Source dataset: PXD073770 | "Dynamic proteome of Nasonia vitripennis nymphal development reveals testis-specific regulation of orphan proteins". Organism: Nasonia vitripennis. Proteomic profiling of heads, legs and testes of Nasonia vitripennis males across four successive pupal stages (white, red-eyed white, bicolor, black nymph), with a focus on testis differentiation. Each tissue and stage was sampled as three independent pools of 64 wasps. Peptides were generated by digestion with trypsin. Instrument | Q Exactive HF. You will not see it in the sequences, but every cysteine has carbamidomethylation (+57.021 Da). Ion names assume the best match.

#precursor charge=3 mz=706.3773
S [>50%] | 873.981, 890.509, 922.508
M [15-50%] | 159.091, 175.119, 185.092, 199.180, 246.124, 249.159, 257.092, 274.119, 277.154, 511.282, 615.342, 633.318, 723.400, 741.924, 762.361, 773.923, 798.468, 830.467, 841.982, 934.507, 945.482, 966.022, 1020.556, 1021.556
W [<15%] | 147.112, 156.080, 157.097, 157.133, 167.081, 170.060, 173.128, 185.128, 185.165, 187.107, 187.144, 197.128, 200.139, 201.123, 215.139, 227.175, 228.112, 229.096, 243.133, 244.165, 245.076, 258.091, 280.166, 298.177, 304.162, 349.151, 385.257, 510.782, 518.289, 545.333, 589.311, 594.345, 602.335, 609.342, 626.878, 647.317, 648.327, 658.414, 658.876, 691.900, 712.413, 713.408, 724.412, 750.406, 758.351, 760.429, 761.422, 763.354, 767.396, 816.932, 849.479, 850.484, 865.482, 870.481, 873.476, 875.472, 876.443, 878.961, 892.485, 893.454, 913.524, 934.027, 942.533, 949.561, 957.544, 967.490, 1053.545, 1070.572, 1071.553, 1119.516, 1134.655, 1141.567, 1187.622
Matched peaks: immonium W 159.091, y1 175.119, a2 246.124, b2 274.119, int. PSL-H2O 280.166, int. PSL 298.177, y5 589.311, y10^2+ 602.335, y16^3+ 615.342, y11-CH4SO^2+ 626.878, y11^2+ 658.876, y12^2+ 723.400, y13-CH4SO^2+ 741.924, y13^2+ 773.923, y14-CH4SO^2+ 798.468, y14^2+ 830.467, y15-CH4SO^2+ 841.982, y8-CH4SO 870.481, y15^2+ 873.981, y16-CH4SO^2+ 890.509, y16^2+ 922.508, y17-CH4SO^2+ 934.027, y17^2+ 966.022
First choice: WSPSLTELLRPTFPGM[+15.9949]LR, probability 99%
Mods: oxidation on M16
Monoisotopic mass: 2116.1139 Da
Mass error: -1.8 ppm
Bonds covered: 10 of 17
Order taken from the database: L9-F13, P14-L17